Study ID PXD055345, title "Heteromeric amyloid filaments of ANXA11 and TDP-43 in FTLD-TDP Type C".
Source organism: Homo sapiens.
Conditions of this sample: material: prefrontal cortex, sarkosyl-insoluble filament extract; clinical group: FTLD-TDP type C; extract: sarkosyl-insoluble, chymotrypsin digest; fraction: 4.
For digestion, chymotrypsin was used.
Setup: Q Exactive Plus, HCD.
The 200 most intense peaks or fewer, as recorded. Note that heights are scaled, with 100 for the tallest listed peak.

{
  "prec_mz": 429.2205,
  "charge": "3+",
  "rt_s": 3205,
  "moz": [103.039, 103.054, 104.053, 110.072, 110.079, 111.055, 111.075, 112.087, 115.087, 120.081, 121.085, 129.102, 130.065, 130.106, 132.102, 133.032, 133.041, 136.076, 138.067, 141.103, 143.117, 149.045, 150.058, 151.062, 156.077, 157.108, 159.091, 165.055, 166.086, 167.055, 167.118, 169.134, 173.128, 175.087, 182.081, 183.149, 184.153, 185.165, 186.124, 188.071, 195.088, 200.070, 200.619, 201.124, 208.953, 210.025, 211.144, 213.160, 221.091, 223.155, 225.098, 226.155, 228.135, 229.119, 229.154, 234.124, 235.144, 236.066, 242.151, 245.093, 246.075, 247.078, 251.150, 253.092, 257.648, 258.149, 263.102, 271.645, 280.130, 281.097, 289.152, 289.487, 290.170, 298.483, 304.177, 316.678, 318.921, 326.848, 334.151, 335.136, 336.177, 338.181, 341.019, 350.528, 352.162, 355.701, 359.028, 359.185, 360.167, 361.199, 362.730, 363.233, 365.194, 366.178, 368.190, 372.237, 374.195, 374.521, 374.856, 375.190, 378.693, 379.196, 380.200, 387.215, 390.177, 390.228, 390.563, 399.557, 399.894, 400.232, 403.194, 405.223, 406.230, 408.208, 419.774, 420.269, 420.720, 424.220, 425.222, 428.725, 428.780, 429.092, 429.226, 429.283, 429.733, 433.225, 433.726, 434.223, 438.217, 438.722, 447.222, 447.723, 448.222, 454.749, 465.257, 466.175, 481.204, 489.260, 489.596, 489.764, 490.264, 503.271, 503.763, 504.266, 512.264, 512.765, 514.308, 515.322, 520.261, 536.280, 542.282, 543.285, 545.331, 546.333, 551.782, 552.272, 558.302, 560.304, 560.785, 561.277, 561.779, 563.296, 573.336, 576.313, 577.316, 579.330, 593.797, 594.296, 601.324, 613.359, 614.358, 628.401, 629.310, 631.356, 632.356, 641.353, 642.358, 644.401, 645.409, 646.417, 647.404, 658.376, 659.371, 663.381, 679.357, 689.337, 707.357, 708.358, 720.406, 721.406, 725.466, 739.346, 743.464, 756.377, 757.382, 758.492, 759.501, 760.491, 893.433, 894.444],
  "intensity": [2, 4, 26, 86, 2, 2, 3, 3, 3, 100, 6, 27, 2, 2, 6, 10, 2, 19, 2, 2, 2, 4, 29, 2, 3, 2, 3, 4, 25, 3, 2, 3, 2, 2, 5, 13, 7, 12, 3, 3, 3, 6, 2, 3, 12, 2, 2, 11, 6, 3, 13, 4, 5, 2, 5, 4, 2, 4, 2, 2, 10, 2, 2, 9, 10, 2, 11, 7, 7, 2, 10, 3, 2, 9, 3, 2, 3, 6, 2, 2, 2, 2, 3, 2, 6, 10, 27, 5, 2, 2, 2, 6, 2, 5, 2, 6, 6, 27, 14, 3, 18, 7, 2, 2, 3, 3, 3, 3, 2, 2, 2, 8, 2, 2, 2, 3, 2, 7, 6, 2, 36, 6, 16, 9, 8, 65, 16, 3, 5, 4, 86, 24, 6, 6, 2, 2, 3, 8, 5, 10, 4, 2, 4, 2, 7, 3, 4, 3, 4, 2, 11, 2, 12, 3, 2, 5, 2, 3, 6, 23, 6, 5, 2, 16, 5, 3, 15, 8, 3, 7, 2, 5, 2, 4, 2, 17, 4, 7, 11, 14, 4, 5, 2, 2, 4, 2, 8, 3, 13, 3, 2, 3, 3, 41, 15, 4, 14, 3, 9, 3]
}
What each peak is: 166.086 -> y_1 +F, 280.130 -> y_2 +N, 304.177 -> b_2 +RF, 405.223 -> b_3 +T, 542.282 -> b_4 +H, 271.645 -> b_4^2+, 641.353 -> b_5 +V, 756.377 -> b_6 +D, 378.693 -> b_6^2+, 893.433 -> b_7 +H, 447.222 -> b_7^2+, 503.763 -> b_8^2+ +I, 560.785 -> b_9^2+ +N, 263.102 -> y_2-17, 512.264 -> y_4-18, 387.215 -> b_3-18, 739.346 -> b_6-17, 438.217 -> b_7-18^2+, 551.782 -> b_9-18^2+, 552.272 -> b_9-17^2+, 613.359 -> a_5, 338.181 -> int. THV, 352.162 -> int. HVD, 365.194 -> int. HIN, 366.178 -> int. DHI, 110.072 -> immonium H, 112.087 -> immonium R-17, 120.081 -> immonium F, 111.075 -> immonium H M+1, 121.085 -> immonium F M+1, 379.196 -> b_6^2+ M+1, 406.230 -> b_3 M+1, 438.722 -> b_7-18^2+ M+1, 447.723 -> b_7^2+ M+1, 448.222 -> b_7^2+ M+2, 504.266 -> b_8^2+ M+1, 543.285 -> b_4 M+1, 614.358 -> a_5 M+1, 642.358 -> b_5 M+1, 757.382 -> b_6 M+1, 894.444 -> b_7 M+1
Ranked matches: {"RFTHVDHINF": "99%"}
Modified residues: none
Molecular formula: C59H84N18O15
Precursor mass error: +2.6 ppm
Matched intensity: 37%
Bonds covered: 8 of 9
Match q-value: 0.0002
Organism: Homo sapiens
Neutral mass: 1284.640 Da
Residues whose order the peaks leave open: R1-F2